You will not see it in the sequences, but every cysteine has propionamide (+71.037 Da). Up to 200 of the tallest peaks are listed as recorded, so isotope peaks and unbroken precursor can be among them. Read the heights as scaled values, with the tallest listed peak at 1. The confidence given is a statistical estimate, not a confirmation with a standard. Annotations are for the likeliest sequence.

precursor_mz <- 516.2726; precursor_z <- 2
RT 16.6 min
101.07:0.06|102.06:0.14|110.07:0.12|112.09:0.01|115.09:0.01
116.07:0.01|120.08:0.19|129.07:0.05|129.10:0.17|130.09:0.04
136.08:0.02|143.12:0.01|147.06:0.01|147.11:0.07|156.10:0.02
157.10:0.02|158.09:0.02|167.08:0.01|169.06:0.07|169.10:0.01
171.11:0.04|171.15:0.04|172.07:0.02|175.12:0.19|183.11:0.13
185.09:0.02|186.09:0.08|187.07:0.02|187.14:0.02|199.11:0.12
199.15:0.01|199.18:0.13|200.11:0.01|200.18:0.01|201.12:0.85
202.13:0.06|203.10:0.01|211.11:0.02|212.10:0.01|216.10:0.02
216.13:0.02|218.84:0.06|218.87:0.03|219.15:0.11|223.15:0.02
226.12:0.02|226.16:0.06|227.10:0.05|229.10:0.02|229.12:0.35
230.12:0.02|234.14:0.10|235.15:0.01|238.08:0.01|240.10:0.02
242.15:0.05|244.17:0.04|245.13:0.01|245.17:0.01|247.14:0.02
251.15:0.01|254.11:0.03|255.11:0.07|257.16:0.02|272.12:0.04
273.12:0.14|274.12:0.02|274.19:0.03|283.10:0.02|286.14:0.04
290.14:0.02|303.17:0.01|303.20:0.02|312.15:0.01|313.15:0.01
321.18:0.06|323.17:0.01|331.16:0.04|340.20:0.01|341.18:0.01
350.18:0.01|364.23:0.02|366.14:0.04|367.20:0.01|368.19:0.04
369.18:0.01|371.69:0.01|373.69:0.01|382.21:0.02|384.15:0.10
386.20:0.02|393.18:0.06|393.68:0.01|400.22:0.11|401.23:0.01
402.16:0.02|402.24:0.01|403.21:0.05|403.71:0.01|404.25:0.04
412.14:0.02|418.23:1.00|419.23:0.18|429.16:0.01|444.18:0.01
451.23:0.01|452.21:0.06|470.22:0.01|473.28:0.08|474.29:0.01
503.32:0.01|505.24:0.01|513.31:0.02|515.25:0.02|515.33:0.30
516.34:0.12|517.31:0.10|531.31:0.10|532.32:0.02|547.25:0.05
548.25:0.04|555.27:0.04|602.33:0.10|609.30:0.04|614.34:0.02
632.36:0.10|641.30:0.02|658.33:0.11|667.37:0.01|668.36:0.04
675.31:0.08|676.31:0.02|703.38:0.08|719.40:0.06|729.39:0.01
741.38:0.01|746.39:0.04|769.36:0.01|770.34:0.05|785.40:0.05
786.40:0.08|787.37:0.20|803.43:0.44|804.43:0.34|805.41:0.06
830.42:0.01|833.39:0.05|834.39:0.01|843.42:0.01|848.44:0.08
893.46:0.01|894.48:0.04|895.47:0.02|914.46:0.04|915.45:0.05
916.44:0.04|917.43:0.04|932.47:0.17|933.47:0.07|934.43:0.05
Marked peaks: [(147.11, "y1 +K"), (234.14, "y2 +S"), (321.18, "y3 +S"), (418.23, "y4 +P"), (531.31, "y5 +L"), (632.36, "y6 +T"), (803.43, "y8 +GN"), (932.47, "y9 +E"), (229.12, "b2 +VE"), (286.14, "b3 +G"), (129.10, "y1-H2O"), (130.09, "y1-NH3"), (216.13, "y2-H2O"), (303.17, "y3-H2O"), (400.22, "y4-H2O"), (513.31, "y5-H2O"), (614.34, "y6-H2O"), (786.40, "y8-NH3"), (914.46, "y9-H2O"), (915.45, "y9-NH3"), (211.11, "b2-H2O"), (201.12, "a2"), (157.10, "internal PS-CO"), (167.08, "internal PS-H2O"), (169.06, "internal EG-H2O"), (172.07, "internal GN"), (185.09, "internal PS"), (187.07, "internal EG"), (216.10, "internal NT"), (254.11, "internal PSS-H2O"), (255.11, "internal GNT-H2O"), (272.12, "internal PSS"), (273.12, "internal GNT"), (386.20, "internal GNTL"), (102.06, "Imm-E"), (202.13, "a2 isotope"), (230.12, "b2 isotope"), (235.15, "y2 isotope"), (274.12, "internal GNT isotope"), (401.23, "y4-H2O isotope"), (419.23, "y4 isotope"), (532.32, "y5 isotope"), (804.43, "y8 isotope"), (933.47, "y9 isotope")]
Call: VEGNTLPSSK (0.99)
Modifications: none; Formula: C43H74N12O17; Calculated mass: 1030.5295 Da; Mass error: +1.1 ppm; Matched intensity: 52%; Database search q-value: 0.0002; Measured neutral mass: 1030.531 Da
Probable second peptide in the scan: GQESEVTGVK, charge 2, m/z 517.26; its peaks: b2 186.09, y3 303.20, b4 402.16, y4 404.25, y5 503.32, y7 719.40, y8 848.44

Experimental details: The protein sample was treated with trypsin for digestion. Spectrometer: Q Exactive.